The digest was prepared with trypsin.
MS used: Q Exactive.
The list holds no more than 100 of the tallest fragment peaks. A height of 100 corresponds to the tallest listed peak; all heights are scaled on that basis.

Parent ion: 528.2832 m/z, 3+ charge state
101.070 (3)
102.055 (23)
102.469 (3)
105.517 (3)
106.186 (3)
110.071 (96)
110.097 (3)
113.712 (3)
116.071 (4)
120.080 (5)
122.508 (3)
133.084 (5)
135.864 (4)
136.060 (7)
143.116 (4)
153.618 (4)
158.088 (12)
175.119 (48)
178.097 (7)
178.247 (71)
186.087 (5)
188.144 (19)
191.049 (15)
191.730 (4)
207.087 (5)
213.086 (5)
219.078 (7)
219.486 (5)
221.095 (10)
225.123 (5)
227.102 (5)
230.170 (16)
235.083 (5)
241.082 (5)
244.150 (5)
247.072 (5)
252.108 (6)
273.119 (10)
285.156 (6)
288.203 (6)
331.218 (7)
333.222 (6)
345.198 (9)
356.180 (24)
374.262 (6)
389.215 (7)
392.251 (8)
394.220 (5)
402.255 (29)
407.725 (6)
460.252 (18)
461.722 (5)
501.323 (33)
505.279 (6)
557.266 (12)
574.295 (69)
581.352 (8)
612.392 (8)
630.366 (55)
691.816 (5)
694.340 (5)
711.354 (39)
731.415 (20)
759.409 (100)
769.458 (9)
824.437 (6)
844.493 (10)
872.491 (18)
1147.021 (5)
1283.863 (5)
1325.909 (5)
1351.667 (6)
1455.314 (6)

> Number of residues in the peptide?
The peptide is 12 residues long.

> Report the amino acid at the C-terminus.
Arginine, R.

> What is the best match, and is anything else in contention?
{"(tmt)-TAVEEIHNAVDR": "high, 99%"}

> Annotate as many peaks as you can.
175.119 = y_1, 389.215 = y_3, 460.252 = y_4, 574.295 = y_5, 711.354 = y_6, 356.180 = y_6++, 824.437 = y_7, 331.218 = b_1, 402.255 = b_2, 501.323 = b_3, 630.366 = b_4, 759.409 = b_5, 872.491 = b_6, 505.279 = b_7++, 273.119 = y_2-NH3, 557.266 = y_5-NH3, 374.262 = a_2, 731.415 = a_5, 844.493 = a_6, 186.087 = int NA, 252.108 = int HN, 285.156 = int NAV, 102.055 = Imm-E, 110.071 = Imm-H, 230.170 = intact tag

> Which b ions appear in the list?
b1, b2, b3, b4, b5, b6 and b7.

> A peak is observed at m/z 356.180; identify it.
For m/z 356.180, the assignment is y_6++: the last 6 residues (HNAVDR), charge 2+.

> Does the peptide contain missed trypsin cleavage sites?
Count: 0.

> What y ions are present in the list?
y1, y3, y4, y5, y6 and y7.